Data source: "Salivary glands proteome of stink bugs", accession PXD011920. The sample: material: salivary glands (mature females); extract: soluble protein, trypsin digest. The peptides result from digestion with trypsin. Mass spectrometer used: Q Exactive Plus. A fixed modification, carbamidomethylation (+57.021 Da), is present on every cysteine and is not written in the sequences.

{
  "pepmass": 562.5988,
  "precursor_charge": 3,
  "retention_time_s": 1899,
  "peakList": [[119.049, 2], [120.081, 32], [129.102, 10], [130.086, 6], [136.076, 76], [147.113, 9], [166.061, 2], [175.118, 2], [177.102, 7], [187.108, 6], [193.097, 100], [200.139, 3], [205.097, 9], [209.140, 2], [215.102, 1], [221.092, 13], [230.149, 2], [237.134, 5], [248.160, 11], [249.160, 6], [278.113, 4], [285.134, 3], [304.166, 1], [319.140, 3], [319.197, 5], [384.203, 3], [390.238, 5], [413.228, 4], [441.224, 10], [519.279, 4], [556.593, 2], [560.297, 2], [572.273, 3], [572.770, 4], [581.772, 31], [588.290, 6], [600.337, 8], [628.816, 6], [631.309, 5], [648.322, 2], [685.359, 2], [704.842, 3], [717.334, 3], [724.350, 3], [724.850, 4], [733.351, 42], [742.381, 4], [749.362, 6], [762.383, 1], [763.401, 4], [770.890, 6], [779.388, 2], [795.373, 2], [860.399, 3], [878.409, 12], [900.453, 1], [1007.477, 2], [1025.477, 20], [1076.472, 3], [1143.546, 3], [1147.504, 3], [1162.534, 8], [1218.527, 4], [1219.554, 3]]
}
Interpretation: GYGFVHFETEEAATK - firm
Formula: C77H108N18O25
Theoretical neutral mass: 1684.7733 Da
Precursor error: +0.8 ppm
Explained intensity: 81%
Backbone bonds with an ion: 13 of 14
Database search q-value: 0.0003
Order taken from the database: G1-Y2
Explained peaks:
193.097: a2
136.076: immonium Y
733.351: y13++
120.081: immonium F
581.772: y10++
1025.477: y9
221.092: b2
878.409: y8
248.160: y2
441.224: internal-GFVH
129.102: y1-H2O
147.113: y1
1162.534: y10
130.086: y1-NH3
749.362: y7
187.108: y4-NH3++
390.238: y4
631.309: y11++
237.134: internal-VH
319.197: y3
724.850: y13-H2O++ isotope
572.770: y10-H2O++
278.113: b3
519.279: y5
704.842: y12++
860.399: y8-H2O
285.134: internal-HF
724.350: y13-H2O++
384.203: internal-FVH
556.593: precursor-H2O+++
230.149: y2-H2O
209.140: internal-VH-CO
648.322: y6
304.166: internal-GFV
Likely also present: FGNIINEHYPLNEK, charge 3, m/z 563.29; its peaks: b2 205.097, b3 319.140, y5 600.337, y6 763.401, y7 900.453, y9 1143.546